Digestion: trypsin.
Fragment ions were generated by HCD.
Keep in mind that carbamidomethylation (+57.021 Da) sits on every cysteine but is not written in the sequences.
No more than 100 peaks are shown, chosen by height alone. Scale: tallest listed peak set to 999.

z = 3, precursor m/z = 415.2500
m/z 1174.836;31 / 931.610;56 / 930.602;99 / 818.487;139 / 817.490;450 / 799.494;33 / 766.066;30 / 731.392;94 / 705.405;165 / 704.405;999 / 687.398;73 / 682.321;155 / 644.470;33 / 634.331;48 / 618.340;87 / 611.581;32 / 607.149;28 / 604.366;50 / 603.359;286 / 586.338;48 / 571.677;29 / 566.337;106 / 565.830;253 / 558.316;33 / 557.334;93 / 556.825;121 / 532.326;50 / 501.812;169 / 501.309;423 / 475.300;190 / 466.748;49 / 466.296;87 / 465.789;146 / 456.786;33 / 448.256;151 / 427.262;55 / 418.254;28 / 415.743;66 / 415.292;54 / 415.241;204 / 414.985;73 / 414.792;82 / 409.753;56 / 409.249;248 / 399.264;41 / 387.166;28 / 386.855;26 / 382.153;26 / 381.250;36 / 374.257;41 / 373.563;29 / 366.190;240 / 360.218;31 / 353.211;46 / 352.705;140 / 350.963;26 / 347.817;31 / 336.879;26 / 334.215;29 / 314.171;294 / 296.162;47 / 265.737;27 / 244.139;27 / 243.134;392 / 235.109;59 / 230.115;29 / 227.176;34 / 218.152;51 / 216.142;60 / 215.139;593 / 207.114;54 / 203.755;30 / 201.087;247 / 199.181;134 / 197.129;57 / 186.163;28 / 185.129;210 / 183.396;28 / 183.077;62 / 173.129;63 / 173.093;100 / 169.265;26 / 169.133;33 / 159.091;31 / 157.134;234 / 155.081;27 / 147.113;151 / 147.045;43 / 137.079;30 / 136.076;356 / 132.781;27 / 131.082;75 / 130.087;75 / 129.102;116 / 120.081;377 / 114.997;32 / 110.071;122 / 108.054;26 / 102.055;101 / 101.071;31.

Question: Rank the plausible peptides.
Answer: LEALITQTRAK
Estimated probability: 99%

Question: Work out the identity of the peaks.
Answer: imm. Q = 101.071; imm. E = 102.055; y1-H2O = 129.102; y1-NH3 = 130.087; y1 = 147.113; internal AL-CO = 157.134; internal EA-CO = 173.093; internal EA-H2O = 183.077; internal AL = 185.129; internal LI-CO = 199.181; internal EA = 201.087; a2 = 215.139; a2 M+1 = 216.142; y2 = 218.152; internal LI = 227.176; internal TQ = 230.115; b2 = 243.134; b2 M+1 = 244.139; b3-H2O = 296.162; b3 = 314.171; y6(2+) = 352.705; y6(2+) M+1 = 353.211; y7(2+) = 409.249; y7(2+) M+1 = 409.753; y8-H2O(2+) = 456.786; y8(2+) = 465.789; y8(2+) M+1 = 466.296; y4 = 475.300; y9(2+) = 501.309; y9(2+) M+1 = 501.812; y10-H2O(2+) = 556.825; y10(2+) = 565.830; y10(2+) M+1 = 566.337; y5 = 603.359; y5 M+1 = 604.366; y6 = 704.405; y6 M+1 = 705.405; y7 = 817.490; y7 M+1 = 818.487